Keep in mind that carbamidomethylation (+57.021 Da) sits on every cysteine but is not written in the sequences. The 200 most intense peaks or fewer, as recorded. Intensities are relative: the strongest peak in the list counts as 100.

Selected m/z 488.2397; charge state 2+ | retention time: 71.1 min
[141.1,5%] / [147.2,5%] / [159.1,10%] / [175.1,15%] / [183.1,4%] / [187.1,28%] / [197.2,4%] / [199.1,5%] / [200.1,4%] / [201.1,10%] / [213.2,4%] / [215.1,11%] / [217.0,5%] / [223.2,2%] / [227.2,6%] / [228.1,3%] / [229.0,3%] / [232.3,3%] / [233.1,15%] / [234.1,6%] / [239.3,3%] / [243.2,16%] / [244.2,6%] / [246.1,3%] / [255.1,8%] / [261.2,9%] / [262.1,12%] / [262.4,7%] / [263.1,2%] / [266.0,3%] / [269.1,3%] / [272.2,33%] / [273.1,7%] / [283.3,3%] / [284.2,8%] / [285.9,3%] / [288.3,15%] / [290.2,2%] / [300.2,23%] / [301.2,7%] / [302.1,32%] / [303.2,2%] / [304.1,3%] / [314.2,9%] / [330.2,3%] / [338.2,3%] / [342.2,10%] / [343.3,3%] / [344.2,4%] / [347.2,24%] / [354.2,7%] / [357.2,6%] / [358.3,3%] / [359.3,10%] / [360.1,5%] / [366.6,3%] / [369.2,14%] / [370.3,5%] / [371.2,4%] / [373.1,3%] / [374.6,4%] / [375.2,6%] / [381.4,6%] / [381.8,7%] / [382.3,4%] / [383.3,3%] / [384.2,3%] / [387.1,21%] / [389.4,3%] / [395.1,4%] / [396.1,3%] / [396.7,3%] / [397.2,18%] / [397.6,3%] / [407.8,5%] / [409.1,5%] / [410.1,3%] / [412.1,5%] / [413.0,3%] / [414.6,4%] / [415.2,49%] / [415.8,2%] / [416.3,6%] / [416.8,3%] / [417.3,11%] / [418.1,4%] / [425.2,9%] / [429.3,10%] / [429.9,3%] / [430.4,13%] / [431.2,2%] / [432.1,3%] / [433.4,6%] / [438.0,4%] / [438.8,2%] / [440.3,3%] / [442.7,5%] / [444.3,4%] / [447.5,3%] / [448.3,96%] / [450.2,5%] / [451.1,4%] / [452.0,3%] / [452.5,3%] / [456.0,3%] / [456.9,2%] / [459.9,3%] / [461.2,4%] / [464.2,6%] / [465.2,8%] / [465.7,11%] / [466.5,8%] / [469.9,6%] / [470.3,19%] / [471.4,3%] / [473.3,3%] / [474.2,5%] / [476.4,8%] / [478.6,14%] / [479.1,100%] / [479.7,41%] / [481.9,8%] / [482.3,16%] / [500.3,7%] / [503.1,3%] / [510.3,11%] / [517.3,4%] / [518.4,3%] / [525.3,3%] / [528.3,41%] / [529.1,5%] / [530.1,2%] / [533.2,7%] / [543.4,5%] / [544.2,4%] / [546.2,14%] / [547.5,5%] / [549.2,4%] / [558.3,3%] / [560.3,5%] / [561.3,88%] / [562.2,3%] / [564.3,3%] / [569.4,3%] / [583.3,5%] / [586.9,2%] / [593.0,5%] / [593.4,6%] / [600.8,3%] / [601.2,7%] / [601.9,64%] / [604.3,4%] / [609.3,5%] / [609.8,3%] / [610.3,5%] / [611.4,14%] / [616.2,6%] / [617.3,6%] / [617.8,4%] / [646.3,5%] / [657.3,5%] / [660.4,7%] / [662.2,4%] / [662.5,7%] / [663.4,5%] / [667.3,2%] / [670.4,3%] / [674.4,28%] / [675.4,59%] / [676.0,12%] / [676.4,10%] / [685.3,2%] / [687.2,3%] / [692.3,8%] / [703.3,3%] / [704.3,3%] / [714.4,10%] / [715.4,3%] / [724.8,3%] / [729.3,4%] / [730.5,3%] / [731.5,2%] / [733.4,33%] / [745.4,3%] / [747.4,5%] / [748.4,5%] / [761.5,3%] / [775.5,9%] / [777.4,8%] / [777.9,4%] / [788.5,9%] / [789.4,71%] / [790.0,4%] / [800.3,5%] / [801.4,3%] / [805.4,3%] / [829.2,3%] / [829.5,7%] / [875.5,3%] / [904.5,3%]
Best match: ADDLIWDK [0.99]
Monoisotopic mass: 974.4709 Da
Matched intensity: 32%
Bond coverage: 6 of 7
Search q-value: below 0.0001
From protein: LOV domain-containing protein (AB1Y20_009768, A0AB34K2J2)
Residues: 319-326
Organism: Prymnesium parvum
Ions assigned: precursor-H2O^2 = 479.1 | y3 = 448.3 | y4 = 561.3 | y6 = 789.4 | b4 = 415.2 | b5 = 528.3 | b3 = 302.1 | b2 = 187.1 | y5 = 674.4 | b4-H2O = 397.2 | y2 = 262.1 | b5-H2O = 510.3 | b6 = 714.4 | y1 = 147.2 | y4 iso1 = 562.2 | b6 iso1 = 715.4

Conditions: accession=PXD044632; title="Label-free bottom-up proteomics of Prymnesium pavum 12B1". The sample originates from Prymnesium parvum. The sample: strain: 12B1; material: lyophilized cell pellet; extract: tryptic peptides (urea/SDS lysate). The protein sample was treated with trypsin for digestion. Acquired on Orbitrap Fusion with CID. Fragment m/z values are accurate only to about 0.5.